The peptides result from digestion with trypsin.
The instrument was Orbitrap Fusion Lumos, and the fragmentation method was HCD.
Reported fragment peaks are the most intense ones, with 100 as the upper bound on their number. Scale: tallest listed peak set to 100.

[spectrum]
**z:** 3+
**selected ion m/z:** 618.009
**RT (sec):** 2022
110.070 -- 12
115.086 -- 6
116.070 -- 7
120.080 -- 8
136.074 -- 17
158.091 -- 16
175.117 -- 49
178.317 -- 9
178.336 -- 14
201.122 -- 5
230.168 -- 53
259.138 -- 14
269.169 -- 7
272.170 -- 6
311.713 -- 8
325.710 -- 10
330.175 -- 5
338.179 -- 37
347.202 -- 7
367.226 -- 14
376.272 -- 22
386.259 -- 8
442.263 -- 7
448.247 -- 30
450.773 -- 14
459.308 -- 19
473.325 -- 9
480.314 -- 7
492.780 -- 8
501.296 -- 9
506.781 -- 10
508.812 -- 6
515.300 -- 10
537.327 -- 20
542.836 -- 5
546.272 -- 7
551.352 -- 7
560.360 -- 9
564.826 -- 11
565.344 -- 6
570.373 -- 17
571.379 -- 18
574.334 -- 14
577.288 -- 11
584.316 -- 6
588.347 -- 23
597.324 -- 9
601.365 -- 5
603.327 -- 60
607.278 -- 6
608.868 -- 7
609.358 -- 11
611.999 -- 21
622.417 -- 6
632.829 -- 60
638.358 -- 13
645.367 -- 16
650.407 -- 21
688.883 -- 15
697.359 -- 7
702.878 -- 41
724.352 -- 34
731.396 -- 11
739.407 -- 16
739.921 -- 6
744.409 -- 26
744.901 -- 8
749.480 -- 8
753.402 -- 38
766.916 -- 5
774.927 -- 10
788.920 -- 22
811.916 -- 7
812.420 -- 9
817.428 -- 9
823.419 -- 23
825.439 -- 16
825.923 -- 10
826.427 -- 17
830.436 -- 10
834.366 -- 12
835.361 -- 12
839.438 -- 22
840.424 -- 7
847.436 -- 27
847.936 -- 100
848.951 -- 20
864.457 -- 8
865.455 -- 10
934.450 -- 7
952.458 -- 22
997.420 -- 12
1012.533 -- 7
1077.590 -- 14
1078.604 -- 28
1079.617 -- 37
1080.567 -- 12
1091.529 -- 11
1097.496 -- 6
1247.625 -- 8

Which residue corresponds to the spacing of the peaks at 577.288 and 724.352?
The observed gap, 147.064, agrees with the residue mass of phenylalanine (F), 147.068.

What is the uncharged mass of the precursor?
Applying (m/z − 1.00728) × 3 yields 1851.005 Da.

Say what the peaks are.
120.080,immonium F
158.091,y1-17
175.117,y1
230.168,whole tag
259.138,y2-17
330.175,y3-17
347.202,y3
442.263,b6-17^2+
448.247,y4
450.773,b6^2+
459.308,b2
506.781,b7-17^2+
515.300,b7^2+
546.272,y9-17^2+
560.360,a3
564.826,b8^2+
577.288,y5
584.316,y13^3+
588.347,b3
611.999,parent-18^3+
632.829,y11^2+
638.358,b9^2+
645.367,b4
697.359,y12^2+
702.878,b10^2+
724.352,y6
744.409,b11-18^2+
744.901,b11-17^2+
753.402,b11^2+
788.920,b12^2+
823.419,y7
830.436,b13-18^2+
839.438,b13^2+
934.450,y8-18
952.458,y8
1091.529,y9-17
1247.625,y11-17

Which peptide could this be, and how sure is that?
1. TK(+229.16)EGVREVFETATR, probability 0.99